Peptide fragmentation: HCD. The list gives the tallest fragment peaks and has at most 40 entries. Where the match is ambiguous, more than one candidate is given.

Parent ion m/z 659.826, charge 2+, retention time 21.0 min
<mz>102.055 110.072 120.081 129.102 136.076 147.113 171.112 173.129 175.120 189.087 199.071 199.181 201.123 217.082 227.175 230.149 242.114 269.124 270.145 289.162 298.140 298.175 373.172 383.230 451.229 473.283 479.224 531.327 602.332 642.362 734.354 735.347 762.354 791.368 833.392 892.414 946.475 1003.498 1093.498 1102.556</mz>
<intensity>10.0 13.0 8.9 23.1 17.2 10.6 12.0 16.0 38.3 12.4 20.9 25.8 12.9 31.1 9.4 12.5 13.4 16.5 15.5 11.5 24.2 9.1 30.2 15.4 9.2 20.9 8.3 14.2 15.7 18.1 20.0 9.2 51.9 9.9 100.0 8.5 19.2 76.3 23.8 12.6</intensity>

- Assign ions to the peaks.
  102.055  Imm-E
171.112  int GL
173.129  int TV-CO
175.120  y1
189.087  a2
199.071  b2-H2O
201.123  int TV
217.082  b2
289.162  y2
298.140  b3-H2O
373.172  b4
473.283  y4
602.332  y5
762.354  y6
833.392  y7
946.475  y8
1003.498  y9
1102.556  y10

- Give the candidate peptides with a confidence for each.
  DTVGLAC[Carbamidomethyl]EAINR 99%

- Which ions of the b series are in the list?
  b2 and b4.

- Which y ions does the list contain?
  y1, y2, y4, y5, y6, y7, y8, y9 and y10.

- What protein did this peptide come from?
  DnaJ homolog subfamily C member 13 (DNAJC13, O75165), residues 2104 to 2115.

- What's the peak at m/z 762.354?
  The peak at m/z 762.354 belongs to y6, i.e. the last 6 residues (CEAINR), charge 1+.